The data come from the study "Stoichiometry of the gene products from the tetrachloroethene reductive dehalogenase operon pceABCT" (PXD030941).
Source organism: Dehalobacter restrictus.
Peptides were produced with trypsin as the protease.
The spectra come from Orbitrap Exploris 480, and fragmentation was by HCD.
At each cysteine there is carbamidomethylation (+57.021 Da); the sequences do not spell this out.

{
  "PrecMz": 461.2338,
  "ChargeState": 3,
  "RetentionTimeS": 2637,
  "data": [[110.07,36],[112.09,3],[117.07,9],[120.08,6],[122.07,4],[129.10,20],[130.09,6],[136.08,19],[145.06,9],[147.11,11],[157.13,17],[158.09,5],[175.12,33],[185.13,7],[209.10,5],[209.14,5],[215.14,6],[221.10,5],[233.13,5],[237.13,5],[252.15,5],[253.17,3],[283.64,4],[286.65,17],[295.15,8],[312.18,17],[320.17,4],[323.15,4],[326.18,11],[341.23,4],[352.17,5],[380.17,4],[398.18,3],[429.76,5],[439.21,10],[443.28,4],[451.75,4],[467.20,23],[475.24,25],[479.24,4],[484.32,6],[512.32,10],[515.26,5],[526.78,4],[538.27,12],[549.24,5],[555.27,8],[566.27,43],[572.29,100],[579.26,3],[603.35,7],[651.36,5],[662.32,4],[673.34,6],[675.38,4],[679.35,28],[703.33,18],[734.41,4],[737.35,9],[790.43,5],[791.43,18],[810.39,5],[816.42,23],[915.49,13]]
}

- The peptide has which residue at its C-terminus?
  R, that is, arginine.

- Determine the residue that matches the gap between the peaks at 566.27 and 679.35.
  The gap equals 113.08 and corresponds to leucine or isoleucine (L/I), which has a residue mass of 113.08.

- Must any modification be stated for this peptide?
  Modifications to report: none.

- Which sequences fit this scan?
  #1 SGNAHVIMPYHR, 99%

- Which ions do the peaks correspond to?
  y1	175.12
y2	312.18
y3	475.24
y4	572.29
y4++	286.65
y5	703.33
y5++	352.17
y6	816.42
y7	915.49
y8++	526.78
b2	145.06
b5	467.20
b6	566.27
b6++	283.64
b7	679.35
b8	810.39
y1-NH3	158.09
y2-NH3	295.15
y4-NH3	555.27
b6-NH3	549.24
b7-NH3	662.32
a2	117.07
a5	439.21
a6	538.27
a7	651.36
int. AH	209.10
int. HV-CO	209.14
int. HV	237.13
int. NAH	323.15
int. GNAH	380.17
int. PYH	398.18
imm(H)	110.07
imm(R-NH3)	112.09
imm(Y)	136.08

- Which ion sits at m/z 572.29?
  Peak at m/z 572.29, assigned y4: the last 4 residues (PYHR), charge 1+.

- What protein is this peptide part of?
  Adenylosuccinate synthetase (purA, A0A857DMI8), residues 99 to 110.